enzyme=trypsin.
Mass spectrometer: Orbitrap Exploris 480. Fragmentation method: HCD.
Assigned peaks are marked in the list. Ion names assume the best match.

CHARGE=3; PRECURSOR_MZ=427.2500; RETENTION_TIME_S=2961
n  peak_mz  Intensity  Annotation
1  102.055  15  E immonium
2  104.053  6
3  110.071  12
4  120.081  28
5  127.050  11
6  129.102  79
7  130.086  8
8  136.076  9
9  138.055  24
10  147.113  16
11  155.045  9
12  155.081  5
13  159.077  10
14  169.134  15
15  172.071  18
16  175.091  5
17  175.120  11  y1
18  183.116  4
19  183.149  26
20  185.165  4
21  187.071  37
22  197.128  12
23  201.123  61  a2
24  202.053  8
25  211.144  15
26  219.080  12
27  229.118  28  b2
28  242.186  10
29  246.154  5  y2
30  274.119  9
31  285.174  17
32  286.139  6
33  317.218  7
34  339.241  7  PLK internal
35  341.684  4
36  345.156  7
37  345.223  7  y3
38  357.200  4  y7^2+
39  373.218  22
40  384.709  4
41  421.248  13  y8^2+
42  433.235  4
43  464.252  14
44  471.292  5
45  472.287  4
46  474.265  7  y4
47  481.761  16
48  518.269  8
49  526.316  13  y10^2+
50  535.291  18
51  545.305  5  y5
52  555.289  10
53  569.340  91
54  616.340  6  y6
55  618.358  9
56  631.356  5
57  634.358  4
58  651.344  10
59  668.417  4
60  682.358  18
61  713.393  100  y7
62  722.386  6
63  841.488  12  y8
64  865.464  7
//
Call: VEPLKPAAEVAR
Assignment confidence: 0.99
Mods: none
Chemical formula: C57H98N16O17
Calculated monoisotopic mass: 1278.7296 Da
Precursor error: -1.1 ppm
Intensity explained: 30%
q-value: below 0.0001
Residues the ladder does not order: V1-E2, P3-L4
Probably mixed in: GNFAM(+15.99)GIK (2+, m/z 427.22): y1 147.113, b2 172.071, y3 317.218, y4 464.252, y5 535.291, y6 682.358